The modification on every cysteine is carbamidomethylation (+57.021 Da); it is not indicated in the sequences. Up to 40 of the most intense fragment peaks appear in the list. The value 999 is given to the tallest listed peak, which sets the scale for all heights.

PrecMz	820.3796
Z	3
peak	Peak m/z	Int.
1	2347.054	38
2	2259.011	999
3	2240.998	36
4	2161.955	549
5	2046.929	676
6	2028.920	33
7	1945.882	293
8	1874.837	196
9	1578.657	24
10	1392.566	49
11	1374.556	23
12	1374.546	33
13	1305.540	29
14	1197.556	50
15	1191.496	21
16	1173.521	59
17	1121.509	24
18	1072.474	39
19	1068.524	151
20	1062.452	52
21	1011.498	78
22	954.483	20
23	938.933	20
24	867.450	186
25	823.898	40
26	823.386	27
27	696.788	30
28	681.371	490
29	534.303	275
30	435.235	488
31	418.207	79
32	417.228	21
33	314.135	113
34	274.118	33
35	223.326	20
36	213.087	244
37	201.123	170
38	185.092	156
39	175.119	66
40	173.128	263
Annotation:
173.13: a2
175.12: y1
185.09: SP internal
201.12: b2
213.09: PD internal
274.12: SW internal
314.14: PDT internal
418.21: y3-NH3
435.24: y3
534.30: y4
681.37: y5
823.39: y13 2+
867.45: y6
954.48: y7
1011.50: y8
1068.52: y9
1072.47: y18-H2O 2+
1173.52: y20 2+
1874.84: y15
1945.88: y16
2028.92: y17-H2O
2046.93: y17
2161.96: y18
2241.00: y19-H2O
2259.01: y19
Interpretation: LSPDTANDRYEEGGSWFVPYR (near certain, 99%)
PTMs: none | Chemical formula: C110H155N29O36 | Calculated mass: 2458.1190 Da | Backbone bonds with an ion: 15 of 20 | Measured neutral mass: 2458.117 Da

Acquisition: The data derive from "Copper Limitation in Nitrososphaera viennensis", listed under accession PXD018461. Sample organism: Nitrososphaera viennensis EN76. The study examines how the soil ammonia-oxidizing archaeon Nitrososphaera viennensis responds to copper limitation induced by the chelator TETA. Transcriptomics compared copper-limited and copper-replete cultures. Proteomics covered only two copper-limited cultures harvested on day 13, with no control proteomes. Sample details: strain: EN76; material: cells; treatment: copper limitation (TETA chelator); time: 13 days; extract: TRIzol protein extract. Proteolysis was carried out with trypsin. Instrument used: Q Exactive Plus. The peak lists were processed by MaxQuant, which moves fragments of known charge to their 1+ m/z.